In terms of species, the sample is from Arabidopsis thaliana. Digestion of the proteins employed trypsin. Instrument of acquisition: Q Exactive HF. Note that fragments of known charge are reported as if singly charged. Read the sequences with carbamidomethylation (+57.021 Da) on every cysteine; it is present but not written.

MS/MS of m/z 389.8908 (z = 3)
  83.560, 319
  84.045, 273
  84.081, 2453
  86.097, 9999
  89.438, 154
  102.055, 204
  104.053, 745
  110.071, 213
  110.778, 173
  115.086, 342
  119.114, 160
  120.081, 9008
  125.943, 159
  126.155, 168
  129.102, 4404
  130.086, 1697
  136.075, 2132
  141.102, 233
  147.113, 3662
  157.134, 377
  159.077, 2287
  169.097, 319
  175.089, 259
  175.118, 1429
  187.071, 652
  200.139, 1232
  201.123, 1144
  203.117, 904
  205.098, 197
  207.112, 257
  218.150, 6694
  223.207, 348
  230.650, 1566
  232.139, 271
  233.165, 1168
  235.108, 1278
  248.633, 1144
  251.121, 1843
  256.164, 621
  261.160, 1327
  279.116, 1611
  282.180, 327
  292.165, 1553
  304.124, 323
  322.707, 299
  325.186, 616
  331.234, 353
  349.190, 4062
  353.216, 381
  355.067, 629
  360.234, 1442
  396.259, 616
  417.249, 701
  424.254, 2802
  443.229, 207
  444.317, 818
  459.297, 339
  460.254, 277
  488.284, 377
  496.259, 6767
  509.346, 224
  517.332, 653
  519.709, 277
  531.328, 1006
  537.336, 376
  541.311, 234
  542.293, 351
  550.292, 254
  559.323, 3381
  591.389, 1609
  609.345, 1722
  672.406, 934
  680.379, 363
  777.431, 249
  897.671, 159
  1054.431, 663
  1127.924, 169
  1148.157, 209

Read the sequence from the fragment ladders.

The precursor at m/z 389.8908, charge 3+, has a neutral mass of 1166.651 Da.

y ladder, read from the C-terminal end, beginning with water plus a proton (19.018):
y1 147.113: +128.095 = K
y2 218.150: +71.037 = A
y3 349.190: +131.040 = M
y4 496.259: +147.069 = F
y5 609.345: +113.086 = L/I
y6 680.379: +71.034 = A
y7 777.431: +97.052 = P
MH+ minus the last y ion: 390.23 = a stretch that the mass alone does not identify

Start at 1.007 (a proton) and follow the b series from the N-terminus:
b2 292.165: +291.158 = perhaps K + Y (order unknown)
b4 488.284: +196.119 = perhaps P + V (order unknown)
b5 559.323: +71.039 = A
b6 672.406: +113.083 = L/I

Given the precursor mass, the b ion at 292.165 and the y ion at 777.431 break bonds that are 99.07 apart: V

Putting the steps together: [291.158]VPALFMAK. This is not a full sequence. Read L as L or I.

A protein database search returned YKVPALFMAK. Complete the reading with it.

291.158: YK, 291.158 by calculation
The whole peptide comes to 1166.652 Da, against 1166.651 measured.

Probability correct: 99%
Ion assignments:
mz,ion
86.097,immonium L/I
120.081,immonium F
496.259,y4
218.150,y2
129.102,y1-H2O
349.190,y3
147.113,y1
559.323,b5
84.081,immonium K-NH3
136.075,immonium Y
251.121,internal FM-CO
609.345,y5
130.086,y1-NH3
279.116,internal FM
292.165,b2
261.160,internal LF
200.139,y2-H2O
233.165,internal LF-CO
201.123,y2-NH3
248.633,y4 2+
531.328,a5
672.406,b6
104.053,immonium M
396.259,internal KVPA
488.284,b4
680.379,y6
542.293,b5-NH3
282.180,internal PAL
169.097,internal PA
777.431,y7
541.311,b5-H2O
141.102,internal PA-CO